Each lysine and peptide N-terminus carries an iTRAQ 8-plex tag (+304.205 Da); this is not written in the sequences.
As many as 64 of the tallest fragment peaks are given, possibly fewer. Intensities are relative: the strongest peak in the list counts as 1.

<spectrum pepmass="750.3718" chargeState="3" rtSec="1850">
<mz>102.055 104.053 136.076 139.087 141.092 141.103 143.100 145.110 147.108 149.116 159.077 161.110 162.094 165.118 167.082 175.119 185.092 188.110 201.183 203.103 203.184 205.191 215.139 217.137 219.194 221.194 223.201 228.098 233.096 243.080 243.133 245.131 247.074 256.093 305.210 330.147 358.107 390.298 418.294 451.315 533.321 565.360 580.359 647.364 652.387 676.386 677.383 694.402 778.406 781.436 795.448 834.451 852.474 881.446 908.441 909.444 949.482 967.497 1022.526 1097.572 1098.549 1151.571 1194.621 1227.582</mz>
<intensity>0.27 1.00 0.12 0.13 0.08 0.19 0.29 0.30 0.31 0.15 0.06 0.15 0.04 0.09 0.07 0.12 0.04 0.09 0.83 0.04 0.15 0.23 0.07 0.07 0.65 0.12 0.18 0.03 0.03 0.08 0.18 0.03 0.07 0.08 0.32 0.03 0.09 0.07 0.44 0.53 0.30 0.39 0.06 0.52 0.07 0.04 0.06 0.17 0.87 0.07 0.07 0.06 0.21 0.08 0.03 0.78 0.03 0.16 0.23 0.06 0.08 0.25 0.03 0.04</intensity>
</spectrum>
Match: LDNMMIEMDGTENK - high
Molecular formula: C79[13C]14H157N23[15N]2O32S3
Precursor error: -2.8 ppm
Intensity explained: 59%
Backbone bonds with an ion: 13 of 13
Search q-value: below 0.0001
Source protein: phosphopyruvate hydratase (A0A3Q1FKE7)
Protein positions: 90-103
Species: Acanthochromis polyacanthus
Precursor neutral mass: 2248.094 Da
Residues whose order the peaks leave open: none
Fragment matches: 102.055 -> imm(E); 104.053 -> imm(M); 159.077 -> internal GT; 215.139 -> internal IE-CO; 217.137 -> internal MI-CO; 243.133 -> internal IE; 245.131 -> internal MI; 247.074 -> internal MD; 305.210 -> whole tag; 390.298 -> a(1); 418.294 -> b(1); 451.315 -> y(1); 533.321 -> b(2); 565.360 -> y(2); 647.364 -> b(3); 676.386 -> y(3)-H2O; 694.402 -> y(3); 778.406 -> b(4); 795.448 -> y(4); 834.451 -> y(5)-H2O; 852.474 -> y(5); 881.446 -> a(5); 909.444 -> b(5); 949.482 -> y(6)-H2O; 967.497 -> y(6); 1022.526 -> b(6); 1151.571 -> b(7); 1227.582 -> y(8)

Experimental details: The sample originates from Acanthochromis polyacanthus. Conditions of this sample: material: whole brain; time: juvenile, 5 weeks old; extract: protein, tryptic peptides, SCX fractionated; mixed channels: control and elevated CO2 (short-term, long-term, inter-generational) for sensitive and tolerant parental phenotypes. Digested with trypsin. Acquisition was done on Q Exactive HF.